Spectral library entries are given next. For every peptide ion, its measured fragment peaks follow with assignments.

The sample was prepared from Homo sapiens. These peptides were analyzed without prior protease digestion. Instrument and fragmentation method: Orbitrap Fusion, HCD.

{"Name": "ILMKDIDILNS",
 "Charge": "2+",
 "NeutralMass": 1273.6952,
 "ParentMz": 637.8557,
 "mz_values": [87.06, 87.10, 101.07, 106.05, 110.07, 116.03, 120.08, 129.10, 132.10, 136.08, 140.03, 141.10, 157.13, 161.06, 173.48, 173.49, 183.11, 185.06, 185.13, 186.04, 197.16, 199.18, 201.12, 202.08, 203.07, 219.13, 220.09, 226.12, 227.18, 228.13, 229.12, 244.13, 260.14, 272.12, 315.17, 316.15, 333.18, 342.20, 344.15, 357.21, 375.17, 385.21, 415.23, 446.26, 454.23, 457.23, 471.77, 472.24, 486.31, 488.25, 516.25, 528.31, 561.29, 570.31, 576.82, 583.33, 585.27, 585.33, 601.34, 603.28, 627.81, 628.85, 629.34, 632.68, 634.60, 635.54, 636.14, 636.20, 643.43, 644.55, 655.16, 655.41, 657.28, 662.11, 667.71, 669.40, 670.40, 688.37, 698.41, 703.17, 704.03, 714.42, 716.36, 726.68, 782.39, 811.44, 827.50, 829.45, 864.43, 889.94, 914.54, 917.49, 924.52, 942.53, 944.49, 1027.62, 1031.51, 1048.53, 1055.62, 1057.57],
 "intensity_values": [13, 4, 3, 4, 5, 4, 7, 49, 5, 7, 6, 3, 7, 7, 3, 3, 3, 6, 5, 11, 4, 33, 10, 21, 39, 3, 64, 4, 30, 15, 11, 5, 12, 4, 6, 9, 18, 7, 12, 6, 10, 3, 3, 4, 4, 9, 4, 10, 6, 11, 3, 15, 6, 3, 6, 4, 3, 61, 18, 14, 3, 50, 81, 3, 4, 4, 3, 3, 4, 4, 3, 4, 3, 3, 3, 3, 4, 4, 8, 3, 3, 24, 23, 3, 4, 8, 3, 66, 8, 8, 5, 4, 5, 100, 5, 4, 5, 21, 88, 3],
 "ann": ["immonium N", "", "", "y1", "", "", "", "", "", "", "", "", "", "", "", "", "", "", "", "", "", "a2", "int DI-CO", "y2-H2O", "y2-NH3", "", "y2", "", "b2", "int LN", "int DI", "int KD", "int MK", "", "y3-H2O", "y3-NH3", "y3", "int IDI", "int DID", "int KDI", "int MKD", "", "b7 2+", "y4", "", "int DIDI", "b8 2+", "int KDID", "b4", "int LMKD", "", "b9 2+", "y5", "", "b10-NH3 2+", "b5-H2O", "", "b10 2+", "b5", "", "", "parent-H2O 2+", "parent-NH3 2+", "", "", "", "", "", "", "", "", "", "", "", "", "", "", "", "", "", "", "b6", "", "", "", "b7-H2O", "", "b7", "", "", "a8", "y8", "b8-H2O", "b8", "", "a9", "y9-NH3", "y9", "b9", ""]}
Conf.: 99%

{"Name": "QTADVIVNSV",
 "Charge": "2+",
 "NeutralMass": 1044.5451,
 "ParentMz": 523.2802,
 "mz_values": [84.04, 84.08, 86.10, 87.06, 90.05, 101.07, 102.05, 108.04, 110.07, 118.09, 120.08, 129.10, 132.10, 136.08, 140.07, 143.12, 156.08, 157.06, 157.13, 159.11, 169.10, 173.13, 174.09, 175.09, 184.07, 185.09, 185.16, 187.07, 187.11, 199.18, 201.09, 202.08, 205.12, 212.10, 213.09, 213.16, 214.12, 215.10, 228.13, 230.11, 238.12, 242.15, 256.13, 266.11, 283.14, 284.12, 286.14, 288.12, 301.06, 301.15, 302.13, 319.16, 320.14, 328.19, 353.15, 355.20, 359.19, 364.20, 383.19, 387.19, 398.17, 399.15, 400.22, 401.20, 416.18, 418.23, 421.22, 422.20, 431.20, 450.74, 455.73, 464.74, 469.24, 469.76, 470.22, 482.26, 487.25, 497.23, 498.22, 500.27, 505.27, 513.30, 514.28, 515.25, 531.31, 600.34, 610.32, 611.31, 628.33, 659.32, 709.39, 710.38, 725.42, 727.40, 823.43, 824.42, 841.44, 861.39, 910.46, 928.47],
 "intensity_values": [23, 16, 100, 29, 9, 16, 12, 6, 19, 39, 13, 21, 6, 7, 12, 7, 8, 12, 13, 22, 9, 9, 17, 13, 9, 13, 10, 7, 29, 8, 17, 34, 90, 12, 9, 9, 26, 12, 7, 12, 10, 6, 22, 13, 15, 16, 11, 17, 6, 39, 24, 49, 6, 6, 9, 10, 6, 17, 8, 17, 44, 40, 17, 22, 21, 24, 17, 6, 8, 10, 22, 51, 8, 7, 17, 7, 9, 38, 24, 12, 42, 11, 67, 41, 13, 9, 50, 18, 85, 7, 27, 11, 8, 54, 11, 9, 40, 7, 6, 10],
 "ann": ["immonium Q-NH3", "", "immonium L/I", "immonium N", "", "a1", "", "", "", "y1", "", "", "", "", "", "", "", "", "", "", "", "", "int NS-CO", "", "int NS-H2O", "", "int VI-CO", "int AD", "y2-H2O", "", "", "int NS", "y2", "b2-H2O", "b2-NH3", "int VI", "int VN", "int DV", "", "b2", "", "", "", "", "b3-H2O", "b3-NH3", "int ADV", "int TAD", "", "b3", "y3-NH3", "y3", "", "int DVI", "", "", "", "", "", "int TADV", "b4-H2O", "b4-NH3", "y4-H2O", "y4-NH3", "b4", "y4", "", "", "", "", "", "", "", "", "", "", "a5", "b5-H2O", "b5-NH3", "", "", "y5-H2O", "parent-H2O 2+", "b5", "y5", "a6", "b6-H2O", "b6-NH3", "b6", "", "b7-H2O", "", "", "b7", "b8-H2O", "b8-NH3", "b8", "", "b9-H2O", "b9"]}
Conf.: 99%

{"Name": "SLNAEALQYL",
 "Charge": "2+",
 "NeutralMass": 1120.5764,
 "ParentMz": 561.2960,
 "mz_values": [84.04, 84.08, 86.10, 87.06, 89.06, 91.05, 101.07, 102.05, 110.07, 119.05, 120.08, 127.08, 129.10, 132.10, 133.09, 136.08, 155.12, 157.13, 158.09, 173.13, 173.48, 185.13, 186.09, 201.09, 201.12, 219.15, 228.13, 242.15, 246.12, 247.11, 247.14, 249.16, 254.15, 264.13, 272.12, 292.13, 295.17, 298.10, 313.19, 315.13, 315.17, 341.18, 368.19, 369.14, 383.19, 384.15, 386.17, 386.20, 405.21, 406.20, 414.22, 423.22, 452.21, 454.23, 476.25, 480.21, 487.24, 495.75, 496.25, 497.24, 498.22, 499.25, 515.25, 527.31, 536.31, 541.26, 543.45, 545.32, 548.26, 551.25, 552.79, 556.10, 568.27, 569.26, 573.26, 575.25, 575.71, 586.28, 588.60, 591.89, 607.35, 616.35, 627.31, 654.35, 681.36, 682.35, 699.37, 716.39, 736.39, 790.38, 791.38, 807.42, 809.42, 810.40, 827.43, 876.43, 921.47, 972.48, 973.47, 990.49],
 "intensity_values": [13, 17, 62, 9, 2, 5, 11, 3, 5, 4, 13, 3, 15, 31, 2, 100, 2, 3, 3, 36, 3, 3, 9, 7, 14, 3, 2, 7, 2, 4, 2, 2, 2, 2, 5, 2, 51, 3, 4, 8, 8, 2, 3, 3, 4, 2, 6, 9, 5, 2, 3, 9, 2, 2, 2, 2, 2, 7, 7, 7, 2, 2, 11, 2, 7, 2, 2, 4, 2, 5, 3, 2, 9, 6, 2, 2, 2, 15, 2, 2, 8, 2, 3, 2, 6, 6, 12, 2, 2, 2, 2, 2, 5, 7, 28, 4, 3, 2, 6, 14],
 "ann": ["immonium E-H2O", "", "immonium L/I", "immonium N", "", "", "immonium Q", "immonium E", "", "", "", "", "", "y1", "", "immonium Y", "", "int AL-CO", "int NA-CO", "a2", "", "int AL", "int NA", "int AE", "b2", "", "int LN", "int LQ", "", "", "", "", "", "int QY-CO", "int AEA", "int QY", "y2", "", "int ALQ", "int NAE", "b3", "", "b4-H2O", "", "", "", "int NAEA", "b4", "y3-H2O", "y3-NH3", "", "y3", "", "", "int ALQY", "", "", "", "", "b5-H2O", "b5-NH3", "", "b5", "", "y4", "", "", "", "", "", "parent-NH3 2+", "", "b6-H2O", "", "", "", "", "b6", "", "", "y5", "", "", "", "b7-H2O", "b7-NH3", "b7", "", "y6", "", "", "y7", "b8-H2O", "b8-NH3", "b8", "", "y8", "b9-H2O", "b9-NH3", "b9"]}
Conf.: 99%